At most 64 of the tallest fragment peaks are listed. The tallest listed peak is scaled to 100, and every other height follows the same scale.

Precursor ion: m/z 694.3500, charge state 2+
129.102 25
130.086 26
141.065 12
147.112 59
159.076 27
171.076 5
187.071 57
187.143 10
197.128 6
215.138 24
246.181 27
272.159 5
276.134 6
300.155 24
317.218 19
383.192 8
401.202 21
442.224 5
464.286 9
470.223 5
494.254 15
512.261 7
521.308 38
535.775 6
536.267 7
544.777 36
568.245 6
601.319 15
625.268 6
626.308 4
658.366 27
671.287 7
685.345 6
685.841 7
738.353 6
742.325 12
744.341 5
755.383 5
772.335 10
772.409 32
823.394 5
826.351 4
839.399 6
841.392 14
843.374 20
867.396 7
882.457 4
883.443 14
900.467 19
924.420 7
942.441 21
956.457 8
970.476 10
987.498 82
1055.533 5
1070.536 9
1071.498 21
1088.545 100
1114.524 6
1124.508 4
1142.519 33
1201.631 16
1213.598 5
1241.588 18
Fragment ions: 147.112 -> y1 +K, 246.181 -> y2 +V, 317.218 -> y3 +A, 464.286 -> y4 +F, 521.308 -> y5 +G, 658.366 -> y6 +H, 772.409 -> y7 +N, 900.467 -> y8 +Q, 987.498 -> y9 +S, 494.254 -> y9^2, 1088.545 -> y10 +T, 544.777 -> y10^2, 1201.631 -> y11 +I, 601.319 -> y11^2, 187.071 -> b2 +GE, 300.155 -> b3 +I, 401.202 -> b4 +T, 867.396 -> b8, 924.420 -> b9 +G, 1142.519 -> b11 +FA, 1241.588 -> b12 +V, 129.102 -> y1-H2O, 130.086 -> y1-NH3, 755.383 -> y7-NH3, 883.443 -> y8-NH3, 442.224 -> y8-NH3^2, 970.476 -> y9-NH3, 1070.536 -> y10-H2O, 535.775 -> y10-H2O^2, 536.267 -> y10-NH3^2, 383.192 -> b4-H2O, 470.223 -> b5-H2O, 1124.508 -> b11-H2O, 159.076 -> a2, 272.159 -> a3, 839.399 -> a8, 1114.524 -> a11, 1213.598 -> a12, 685.345 -> precursor-H2O^2, 685.841 -> precursor-NH3^2, 187.143 -> internal IT-CO, 197.128 -> internal IT-H2O, 215.138 -> internal IT, 276.134 -> internal GFA
Candidate: GEITSQNHGFAVK [secure, 99%]
Molecular formula: C60H94N18O20; Theoretical neutral mass: 1386.6892 Da; Precursor error: -2.7 ppm; Protein: Carbamoyl phosphate synthase small chain (carA, A5FN13); Organism: Flavobacterium johnsoniae

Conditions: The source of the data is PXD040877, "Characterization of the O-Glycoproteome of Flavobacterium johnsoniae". In terms of species, the sample is from Flavobacterium johnsoniae UW101. Proteins were subjected to digestion with trypsin. The data come from Orbitrap Fusion Lumos.